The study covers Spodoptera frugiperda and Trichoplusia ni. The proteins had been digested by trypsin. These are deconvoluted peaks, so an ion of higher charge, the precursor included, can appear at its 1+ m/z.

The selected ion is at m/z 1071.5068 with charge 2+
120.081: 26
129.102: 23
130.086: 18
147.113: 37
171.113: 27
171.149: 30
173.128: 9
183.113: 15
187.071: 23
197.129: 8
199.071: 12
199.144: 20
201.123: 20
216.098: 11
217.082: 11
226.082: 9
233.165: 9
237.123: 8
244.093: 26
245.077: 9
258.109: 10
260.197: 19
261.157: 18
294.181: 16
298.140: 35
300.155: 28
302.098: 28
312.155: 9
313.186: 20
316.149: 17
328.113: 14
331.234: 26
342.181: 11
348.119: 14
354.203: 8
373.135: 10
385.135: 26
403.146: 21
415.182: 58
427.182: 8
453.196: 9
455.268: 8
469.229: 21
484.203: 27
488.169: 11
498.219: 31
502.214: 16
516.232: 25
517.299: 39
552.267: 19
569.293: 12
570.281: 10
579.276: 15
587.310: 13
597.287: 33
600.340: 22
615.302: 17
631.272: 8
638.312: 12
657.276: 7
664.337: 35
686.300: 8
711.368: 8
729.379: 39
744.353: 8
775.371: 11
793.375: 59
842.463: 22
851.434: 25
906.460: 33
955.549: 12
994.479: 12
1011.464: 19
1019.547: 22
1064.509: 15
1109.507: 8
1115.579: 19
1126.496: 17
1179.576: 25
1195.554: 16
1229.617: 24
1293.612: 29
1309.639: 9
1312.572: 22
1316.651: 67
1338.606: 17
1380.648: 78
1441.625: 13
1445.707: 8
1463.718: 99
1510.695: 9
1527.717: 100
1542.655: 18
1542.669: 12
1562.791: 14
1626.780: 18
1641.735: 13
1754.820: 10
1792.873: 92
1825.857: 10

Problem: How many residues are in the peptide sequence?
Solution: Residues: 19.

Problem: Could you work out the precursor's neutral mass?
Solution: 2140.999 Da, from (m/z − 1.00728) × 2.

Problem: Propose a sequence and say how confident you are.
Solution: LGEDTVFSNC[Carbamidomethyl]LIEM[Oxidation]GEALK
P(correct): 0.99

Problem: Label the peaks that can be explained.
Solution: [(120.08, "immonium F"), (129.10, "y1-H2O"), (130.09, "y1-NH3"), (147.11, "y1"), (171.11, "b2"), (258.11, "int. GEA"), (260.20, "y2"), (298.14, "int. DTV-H2O"), (300.16, "b3"), (302.10, "int. GED"), (316.15, "int. DTV"), (331.23, "y3"), (403.15, "int. GEDT"), (415.18, "b4"), (498.22, "b5-H2O"), (516.23, "b5"), (517.30, "y5"), (587.31, "a6"), (597.29, "b6-H2O"), (600.34, "y6-CH4SO"), (615.30, "b6"), (638.31, "y11-H2O++"), (664.34, "y6"), (729.38, "y7-CH4SO"), (744.35, "b7-H2O"), (775.37, "y7-H2O"), (793.38, "y7"), (842.46, "y8-CH4SO"), (906.46, "y8"), (955.55, "y9-CH4SO"), (1019.55, "y9"), (1115.58, "y10-CH4SO"), (1179.58, "y10"), (1229.62, "y11-CH4SO"), (1293.61, "y11"), (1316.65, "y12-CH4SO"), (1380.65, "y12"), (1463.72, "y13-CH4SO"), (1510.70, "y13-NH3"), (1527.72, "y13"), (1562.79, "y14-CH4SO"), (1626.78, "y14")]